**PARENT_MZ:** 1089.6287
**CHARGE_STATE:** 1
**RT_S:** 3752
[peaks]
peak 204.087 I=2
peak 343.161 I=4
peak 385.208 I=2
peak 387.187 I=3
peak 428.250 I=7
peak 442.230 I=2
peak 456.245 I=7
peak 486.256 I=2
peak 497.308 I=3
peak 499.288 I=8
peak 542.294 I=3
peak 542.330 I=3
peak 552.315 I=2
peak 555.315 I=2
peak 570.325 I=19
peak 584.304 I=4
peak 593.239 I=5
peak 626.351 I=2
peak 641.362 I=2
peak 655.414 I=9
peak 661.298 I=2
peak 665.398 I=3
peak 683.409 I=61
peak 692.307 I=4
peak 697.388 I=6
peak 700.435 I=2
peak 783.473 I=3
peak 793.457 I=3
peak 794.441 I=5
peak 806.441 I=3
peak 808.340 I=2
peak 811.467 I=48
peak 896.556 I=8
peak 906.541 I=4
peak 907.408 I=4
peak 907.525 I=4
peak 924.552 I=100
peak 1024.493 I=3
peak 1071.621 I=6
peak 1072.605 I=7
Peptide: KVAEAALQIF
Match confidence: moderate, 65%
Close rivals: KVAEAAIQIF (very low, 30%)
Observed mass: 1088.621 Da
Fragment annotation, assuming the first: 924.552 (b_9+) | 683.409 (b_7+) | 811.467 (b_8+) | 570.325 (b_6+) | 655.414 (a_7+) | 499.288 (b_5+) | 896.556 (a_9+) | 428.250 (b_4+) | 1072.605 (precursor-NH3+) | 1071.621 (precursor-H2O+) | 794.441 (b_8-NH3+) | 343.161 (internal-AEAA) | 907.525 (b_9-NH3+) | 906.541 (b_9-H2O+) | 793.457 (b_8-H2O+) | 783.473 (a_8+) | 665.398 (b_7-H2O+) | 542.330 (a_6+) | 552.315 (b_6-H2O+) | 385.208 (internal-EAAL)

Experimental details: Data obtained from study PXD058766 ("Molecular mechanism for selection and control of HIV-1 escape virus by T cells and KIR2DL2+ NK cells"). The study covers Homo sapiens and Human immunodeficiency virus 1. Sample details: strain: CD4.221-C*12:02; material: B lymphoblastoid cells; treatment: HIV-1 NL4-3 PolV472A infection; genotype: virus Pol V472A mutant; time: 3 days post infection; extract: HLA class I peptides (W6/32 immunoprecipitation); fraction: even fraction pool. The peptides went into the measurement without being digested by a protease. Acquisition instrument: Q Exactive HF.